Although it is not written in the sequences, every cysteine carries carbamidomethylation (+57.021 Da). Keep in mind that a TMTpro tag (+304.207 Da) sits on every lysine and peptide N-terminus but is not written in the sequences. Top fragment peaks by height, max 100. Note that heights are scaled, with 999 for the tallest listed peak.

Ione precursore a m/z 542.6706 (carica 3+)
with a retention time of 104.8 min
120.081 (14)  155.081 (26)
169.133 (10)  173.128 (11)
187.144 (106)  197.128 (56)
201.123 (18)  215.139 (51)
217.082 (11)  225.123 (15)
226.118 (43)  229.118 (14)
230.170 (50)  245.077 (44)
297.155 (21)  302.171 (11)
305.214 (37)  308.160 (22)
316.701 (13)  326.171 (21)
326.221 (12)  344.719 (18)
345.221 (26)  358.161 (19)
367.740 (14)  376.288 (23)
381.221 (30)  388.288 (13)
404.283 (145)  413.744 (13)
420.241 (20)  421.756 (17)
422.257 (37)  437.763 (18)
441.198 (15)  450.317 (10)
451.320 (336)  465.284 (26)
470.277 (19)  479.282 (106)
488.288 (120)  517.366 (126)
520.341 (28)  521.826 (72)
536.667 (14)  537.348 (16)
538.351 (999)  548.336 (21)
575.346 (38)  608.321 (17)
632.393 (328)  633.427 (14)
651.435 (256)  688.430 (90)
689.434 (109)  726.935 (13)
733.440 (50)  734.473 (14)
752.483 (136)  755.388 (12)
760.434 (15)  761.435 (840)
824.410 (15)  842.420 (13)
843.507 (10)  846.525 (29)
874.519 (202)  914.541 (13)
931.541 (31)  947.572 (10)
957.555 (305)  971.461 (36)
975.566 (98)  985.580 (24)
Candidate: VLDELTLSK
Est. probability: 0.99
Monoisotopic mass: 1624.9897 Da; Intensity explained: 78%; Bond coverage: 8 of 8; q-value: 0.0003; Protein: Keratin, type I cytoskeletal 13 (KRT13, P13646); Observed mass: 1624.990 Da; Residues the ladder does not order: none
Peak assignments: 173.128 -> int LS-28 | 187.144 -> int LT-28 | 197.128 -> int LT-18 | 201.123 -> int LS | 215.139 -> int LT | 217.082 -> int DE-28 | 229.118 -> int LD | 245.077 -> int DE | 302.171 -> int TLS | 305.214 -> tag ion | 326.221 -> y3^2 | 358.161 -> int LDE | 367.740 -> y4-18^2 | 376.288 -> a1 | 404.283 -> b1 | 451.320 -> y1 | 517.366 -> b2 | 520.341 -> y2-18 | 536.667 -> precursor-18^3 | 538.351 -> y2 | 632.393 -> b3 | 633.427 -> y3-18 | 651.435 -> y3 | 733.440 -> a4 | 734.473 -> y4-18 | 752.483 -> y4 | 761.435 -> b4 | 846.525 -> a5 | 874.519 -> b5 | 947.572 -> a6 | 957.555 -> b6-18 | 975.566 -> b6

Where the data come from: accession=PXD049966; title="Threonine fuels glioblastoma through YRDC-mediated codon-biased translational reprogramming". In terms of species, the sample is from Homo sapiens. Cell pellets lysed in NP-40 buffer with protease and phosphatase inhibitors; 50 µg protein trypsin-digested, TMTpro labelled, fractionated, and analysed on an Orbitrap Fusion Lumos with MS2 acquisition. Sample details: strain: GSC456; material: glioblastoma stem cells; health: glioblastoma; fraction: 04. Proteolysis was carried out with trypsin. How were the spectra acquired? On Orbitrap Fusion Lumos, using HCD.